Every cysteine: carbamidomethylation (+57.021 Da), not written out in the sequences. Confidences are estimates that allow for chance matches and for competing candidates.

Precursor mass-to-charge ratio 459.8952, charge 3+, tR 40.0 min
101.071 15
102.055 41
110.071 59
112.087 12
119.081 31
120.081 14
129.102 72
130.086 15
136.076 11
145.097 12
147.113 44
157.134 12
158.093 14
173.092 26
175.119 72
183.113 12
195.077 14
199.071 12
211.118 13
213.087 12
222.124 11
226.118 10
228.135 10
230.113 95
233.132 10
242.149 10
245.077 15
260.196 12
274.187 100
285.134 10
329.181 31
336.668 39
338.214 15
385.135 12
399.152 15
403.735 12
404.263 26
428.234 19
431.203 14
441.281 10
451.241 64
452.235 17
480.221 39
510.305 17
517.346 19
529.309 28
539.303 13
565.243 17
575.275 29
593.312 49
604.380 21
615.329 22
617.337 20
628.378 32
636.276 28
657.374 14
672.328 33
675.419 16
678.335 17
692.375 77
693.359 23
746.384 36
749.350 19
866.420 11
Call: LNHFGHPDADVR, probability 0.99
PTMs: none | Precursor mass error: +3.8 ppm | Backbone bonds with an ion: 6 of 11 | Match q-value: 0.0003 | Stretches of unproven order: L1-N2, H3-F4, G5-H6, D8-D10
Fragment assignments: {"110.071": "imm H", "112.087": "imm R-NH3", "120.081": "imm F", "158.093": "y1-NH3+", "175.119": "y1+", "228.135": "b2+", "274.187": "y2+", "336.668": "y6++", "399.152": "int. PDAD", "575.275": "y5+", "672.328": "y6+", "866.420": "y8+"}

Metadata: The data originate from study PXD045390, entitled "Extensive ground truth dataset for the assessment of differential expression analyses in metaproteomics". Proteolysis was carried out with trypsin. Recorded with HCD fragmentation (instrument: Orbitrap Exploris 480).